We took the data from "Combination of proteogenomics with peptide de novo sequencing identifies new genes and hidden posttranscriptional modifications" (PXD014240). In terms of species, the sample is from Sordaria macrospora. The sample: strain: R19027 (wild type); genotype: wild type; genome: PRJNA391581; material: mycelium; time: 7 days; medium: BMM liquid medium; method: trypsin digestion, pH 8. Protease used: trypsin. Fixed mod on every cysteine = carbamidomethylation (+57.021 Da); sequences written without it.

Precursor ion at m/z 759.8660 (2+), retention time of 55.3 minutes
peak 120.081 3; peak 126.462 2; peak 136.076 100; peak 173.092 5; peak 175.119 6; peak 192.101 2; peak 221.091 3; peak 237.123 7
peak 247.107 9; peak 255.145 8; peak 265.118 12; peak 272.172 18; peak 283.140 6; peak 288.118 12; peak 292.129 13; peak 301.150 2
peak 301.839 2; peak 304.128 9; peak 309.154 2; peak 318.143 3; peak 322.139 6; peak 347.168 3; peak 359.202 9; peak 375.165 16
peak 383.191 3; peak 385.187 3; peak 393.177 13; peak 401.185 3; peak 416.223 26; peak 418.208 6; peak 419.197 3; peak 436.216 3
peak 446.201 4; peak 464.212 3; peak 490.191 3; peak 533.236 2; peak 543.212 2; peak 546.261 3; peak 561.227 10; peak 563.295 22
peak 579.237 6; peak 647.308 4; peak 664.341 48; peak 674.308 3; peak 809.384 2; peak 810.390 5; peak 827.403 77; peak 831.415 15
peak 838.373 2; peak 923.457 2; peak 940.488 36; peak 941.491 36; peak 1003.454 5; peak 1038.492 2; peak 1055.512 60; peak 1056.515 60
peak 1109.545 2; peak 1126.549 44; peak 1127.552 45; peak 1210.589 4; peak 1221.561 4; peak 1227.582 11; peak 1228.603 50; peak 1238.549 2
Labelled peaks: 120.081 -> F immonium; 136.076 -> Y immonium; 173.092 -> internal TA; 175.119 -> y1+; 221.091 -> internal GY; 237.123 -> internal YT-CO; 247.107 -> internal YT-H2O; 255.145 -> y2-NH3+; 265.118 -> internal YT; 272.172 -> y2+; 288.118 -> internal TAD; 292.129 -> b3+; 304.128 -> internal GYT-H2O; 322.139 -> internal GYT; 359.202 -> y3+; 375.165 -> b4-H2O+; 393.177 -> b4+; 416.223 -> y4+; 436.216 -> a5+; 446.201 -> b5-H2O+; 464.212 -> b5+; 546.261 -> y5-NH3+; 561.227 -> b6-H2O+; 563.295 -> y5+; 579.237 -> b6+; 647.308 -> y6-NH3+; 664.341 -> y6+; 674.308 -> b7-H2O+; 809.384 -> y7-H2O+; 827.403 -> y7+; 923.457 -> y8-NH3+; 940.488 -> y8+; 941.491 -> y8+ isotope; 1038.492 -> y9-NH3+; 1055.512 -> y9+; 1056.515 -> y9+ isotope; 1126.549 -> y10+; 1127.552 -> y10+ isotope
Candidate peptides:
#1 AGYTADLYTFGSPR - 0.99
PTMs: none | Calculated mass: 1517.7151 Da | Mass error: +1.6 ppm | Share of listed intensity explained: 83% | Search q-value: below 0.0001 | Protein match: Fungal lipase-type domain-containing protein (SMACR_03086, A0A8S8ZEI7) | Residues: 188-201